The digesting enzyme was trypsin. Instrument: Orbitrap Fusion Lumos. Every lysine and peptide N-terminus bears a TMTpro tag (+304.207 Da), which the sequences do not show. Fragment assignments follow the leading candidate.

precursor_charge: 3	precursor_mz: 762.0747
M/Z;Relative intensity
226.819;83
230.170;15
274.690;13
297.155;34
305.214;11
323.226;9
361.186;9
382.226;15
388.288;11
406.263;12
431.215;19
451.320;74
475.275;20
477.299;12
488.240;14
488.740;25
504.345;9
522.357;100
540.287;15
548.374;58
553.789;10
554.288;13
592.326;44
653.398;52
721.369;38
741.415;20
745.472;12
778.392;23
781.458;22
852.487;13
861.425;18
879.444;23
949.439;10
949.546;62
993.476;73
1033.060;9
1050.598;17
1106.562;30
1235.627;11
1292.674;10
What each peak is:
297.155,int(PAQ)
305.214,intact tag
406.263,b1
451.320,y1
475.275,y6++
477.299,b2
504.345,y2-H2O
522.357,y2
592.326,b3
653.398,y3
721.369,b4
778.392,b5
781.458,y4
852.487,y5
861.425,b6-H2O
879.444,b6
949.546,y6
993.476,b7
1050.598,y7
1106.562,b8
Candidate sequences: {"TADQ[Deamidated]GTNIQTPAQMAK": "99%"}
Modifications: deamidation on Q4; Elemental formula: C84[13C]14H164N22[15N]4O33S; Theoretical neutral mass: 2283.2026 Da; Mass error: -0.1 ppm; Matched intensity: 64%